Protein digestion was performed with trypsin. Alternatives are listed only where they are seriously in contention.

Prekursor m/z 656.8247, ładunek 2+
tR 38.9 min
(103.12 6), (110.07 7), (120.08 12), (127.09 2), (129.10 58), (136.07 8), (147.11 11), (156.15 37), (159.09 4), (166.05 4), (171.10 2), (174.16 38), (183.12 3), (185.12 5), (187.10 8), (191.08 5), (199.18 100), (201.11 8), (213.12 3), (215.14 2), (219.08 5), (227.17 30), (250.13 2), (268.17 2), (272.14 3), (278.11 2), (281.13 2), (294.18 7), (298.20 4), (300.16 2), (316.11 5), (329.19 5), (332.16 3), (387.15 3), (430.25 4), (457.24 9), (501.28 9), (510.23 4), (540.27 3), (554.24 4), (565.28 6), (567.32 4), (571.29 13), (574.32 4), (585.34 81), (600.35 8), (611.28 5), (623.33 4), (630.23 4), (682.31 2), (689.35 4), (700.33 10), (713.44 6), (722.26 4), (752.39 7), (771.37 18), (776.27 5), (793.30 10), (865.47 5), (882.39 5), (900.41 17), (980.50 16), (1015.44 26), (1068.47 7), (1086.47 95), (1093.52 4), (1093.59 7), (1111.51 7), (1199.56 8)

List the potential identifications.
LIADEAENYFK
Assignment confidence: 99%
Lower-ranked matches: none found

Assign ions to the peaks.
120.08 F immonium, 129.10 y1-18, 199.18 a2, 227.17 b2, 278.11 int(NY), 294.18 y2, 300.16 int(IAD), 316.11 int(ADE), 387.15 int(ADEA), 457.24 y3, 571.29 y4, 700.33 y5, 771.37 y6, 900.41 y7, 1015.44 y8, 1068.47 y9-18, 1086.47 y9, 1199.56 y10

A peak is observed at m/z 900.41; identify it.
The signal at m/z 900.41 is annotated y7: the last 7 residues (EAENYFK), charge 1+.

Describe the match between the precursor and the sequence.
The m/z should be 656.8246 in theory, so the error is +0.1 ppm.

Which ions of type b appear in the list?
b2.